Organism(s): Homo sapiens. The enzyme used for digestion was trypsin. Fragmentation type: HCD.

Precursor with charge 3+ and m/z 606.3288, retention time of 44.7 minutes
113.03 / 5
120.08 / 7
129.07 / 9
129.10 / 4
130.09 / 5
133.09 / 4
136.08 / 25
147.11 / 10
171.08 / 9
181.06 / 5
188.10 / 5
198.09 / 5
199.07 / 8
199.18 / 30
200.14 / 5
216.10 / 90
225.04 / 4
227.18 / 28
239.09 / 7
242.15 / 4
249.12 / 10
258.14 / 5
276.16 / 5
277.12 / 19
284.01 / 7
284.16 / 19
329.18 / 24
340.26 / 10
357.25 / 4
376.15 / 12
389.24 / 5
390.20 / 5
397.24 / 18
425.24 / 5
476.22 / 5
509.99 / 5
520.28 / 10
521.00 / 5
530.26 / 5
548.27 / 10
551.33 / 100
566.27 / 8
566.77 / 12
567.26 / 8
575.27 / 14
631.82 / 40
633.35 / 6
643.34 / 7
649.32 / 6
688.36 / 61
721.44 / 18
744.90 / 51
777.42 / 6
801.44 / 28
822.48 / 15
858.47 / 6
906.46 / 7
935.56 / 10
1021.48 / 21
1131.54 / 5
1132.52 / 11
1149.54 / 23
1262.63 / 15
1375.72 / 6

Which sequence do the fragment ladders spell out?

The neutral mass is 1815.965 Da for the 3+ precursor at m/z 606.3288.

y ladder as read from the C-terminus, with water plus a proton (19.018) as the base:
y1 147.11: +128.09 = K
y2 276.16: +129.05 = E
y3 389.24: +113.08 = L/I
y4 520.28: +131.04 = M
y5 649.32: +129.04 = E
y6 777.42: +128.10 = K
y7 906.46: +129.04 = E
y8 1021.48: +115.02 = D
y9 1149.54: +128.06 = Q
y10 1262.63: +113.09 = L/I
From the final y ion to the full peptide (MH+): 554.34 = a stretch that the mass alone does not identify

b fragments, read from the N-terminus, starting with one proton (1.007):
b2 216.10: +215.09 = a gap, perhaps N + T, or Q + S
b3 329.18: +113.08 = L/I

Joining the ladders at b 329.18 and y 1262.63: 226.17 = perhaps L/I + L/I

What the steps support is {215.09}L{226.17}LQDEKEMLEK; they leave the rest open. Each L may be isoleucine.

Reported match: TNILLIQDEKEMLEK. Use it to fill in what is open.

215.09 = TN (calculated 215.091)
226.17 = LL (calculated 226.168)
The peptide's calculated mass is 1815.965 Da.

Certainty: 99%
Explained peaks:
129.10 y_1-H2O
130.09 y_1-NH3
147.11 y_1
188.10 a_2
198.09 b_2-H2O
199.07 b_2-NH3
199.18 int(IL-CO)
216.10 b_2
227.18 int(IL)
242.15 int(IQ)
258.14 y_2-H2O
276.16 y_2
329.18 b_3
340.26 int(ILL)
389.24 y_3
425.24 b_4-NH3
520.28 y_4
566.27 y_9-H2O 2+
575.27 y_9 2+
631.82 y_10 2+
649.32 y_5
688.36 y_11 2+
744.90 y_12 2+
777.42 y_6
801.44 y_13 2+
858.47 y_14 2+
906.46 y_7
1021.48 y_8
1131.54 y_9-H2O
1132.52 y_9-NH3
1149.54 y_9
1262.63 y_10